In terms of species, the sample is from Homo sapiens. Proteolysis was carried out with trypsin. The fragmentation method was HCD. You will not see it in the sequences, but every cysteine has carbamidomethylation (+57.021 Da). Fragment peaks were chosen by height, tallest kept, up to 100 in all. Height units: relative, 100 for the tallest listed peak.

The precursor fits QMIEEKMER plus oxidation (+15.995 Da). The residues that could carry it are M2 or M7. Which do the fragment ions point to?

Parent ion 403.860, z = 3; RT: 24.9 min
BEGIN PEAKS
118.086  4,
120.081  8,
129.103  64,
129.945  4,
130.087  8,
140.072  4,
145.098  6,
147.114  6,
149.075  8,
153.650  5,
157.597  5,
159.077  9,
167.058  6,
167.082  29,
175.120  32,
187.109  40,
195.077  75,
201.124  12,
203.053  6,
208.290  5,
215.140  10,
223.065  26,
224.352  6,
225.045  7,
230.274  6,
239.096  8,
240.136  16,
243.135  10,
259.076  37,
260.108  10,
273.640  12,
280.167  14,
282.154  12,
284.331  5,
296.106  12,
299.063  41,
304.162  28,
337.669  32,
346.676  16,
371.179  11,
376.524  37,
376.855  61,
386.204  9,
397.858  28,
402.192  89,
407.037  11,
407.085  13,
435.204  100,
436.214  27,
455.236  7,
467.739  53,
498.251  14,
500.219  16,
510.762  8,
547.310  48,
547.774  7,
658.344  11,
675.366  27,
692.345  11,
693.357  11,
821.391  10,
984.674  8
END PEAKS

The site is M2, and the peptide is written QM(+15.99)IEEKMER. Supporting ion data: y5^2+ at 346.676, y3 at 435.204 and y7^2+ at 467.739. Fit: M2, not M7.

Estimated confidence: secure
Explained peaks: 175.120 (y1), 304.162 (y2), 435.204 (y3), 282.154 (y4^2+), 692.345 (y5), 346.676 (y5^2+), 821.391 (y6), 467.739 (y7^2+), 273.640 (y4-NH3^2+), 337.669 (y5-H2O^2+), 402.192 (y6-H2O^2+), 259.076 (b2-NH3), 371.179 (b3-H2O), 500.219 (b4-H2O), 397.858 (prec-H2O^3+)